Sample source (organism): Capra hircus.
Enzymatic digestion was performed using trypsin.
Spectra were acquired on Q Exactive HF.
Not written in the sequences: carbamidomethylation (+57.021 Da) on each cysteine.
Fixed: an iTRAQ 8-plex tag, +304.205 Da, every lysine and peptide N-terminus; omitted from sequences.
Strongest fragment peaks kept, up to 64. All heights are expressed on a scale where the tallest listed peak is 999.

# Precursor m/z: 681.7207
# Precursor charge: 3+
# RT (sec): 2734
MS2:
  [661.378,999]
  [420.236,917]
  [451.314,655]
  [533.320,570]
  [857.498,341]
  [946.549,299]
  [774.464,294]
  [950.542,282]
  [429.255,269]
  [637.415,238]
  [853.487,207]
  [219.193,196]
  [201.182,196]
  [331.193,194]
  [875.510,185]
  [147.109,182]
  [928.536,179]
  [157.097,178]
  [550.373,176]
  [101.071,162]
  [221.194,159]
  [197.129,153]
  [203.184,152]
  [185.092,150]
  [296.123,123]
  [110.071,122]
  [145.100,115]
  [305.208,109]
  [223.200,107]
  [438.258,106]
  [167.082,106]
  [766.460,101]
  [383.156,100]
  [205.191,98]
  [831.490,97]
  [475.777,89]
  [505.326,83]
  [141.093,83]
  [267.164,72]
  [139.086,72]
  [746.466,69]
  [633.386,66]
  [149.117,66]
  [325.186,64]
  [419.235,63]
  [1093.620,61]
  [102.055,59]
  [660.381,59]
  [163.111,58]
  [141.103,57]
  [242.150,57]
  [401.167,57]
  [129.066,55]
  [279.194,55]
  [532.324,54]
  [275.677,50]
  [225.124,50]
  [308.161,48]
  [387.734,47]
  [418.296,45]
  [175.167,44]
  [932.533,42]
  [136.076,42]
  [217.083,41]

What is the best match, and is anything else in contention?
DIQLTAFPSESVK
Probability correct: 99%

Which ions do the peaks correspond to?
- 451.314: y1
- 637.415: y3
- 766.460: y4
- 853.487: y5
- 950.542: y6
- 475.777: y6^2
- 420.236: b1
- 533.320: b2
- 661.378: b3
- 774.464: b4
- 875.510: b5
- 946.549: b6
- 1093.620: b7
- 932.533: y6-18
- 857.498: b5-18
- 928.536: b6-18
- 505.326: a2
- 633.386: a3
- 746.466: a4
- 157.097: int PS-28
- 167.082: int PS-18
- 185.092: int PS
- 217.083: int SE
- 242.150: int IQ
- 401.167: int PSES
- 101.071: Q immonium
- 102.055: E immonium

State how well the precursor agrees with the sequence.
The error is -5.2 ppm relative to the theoretical m/z of 681.7243.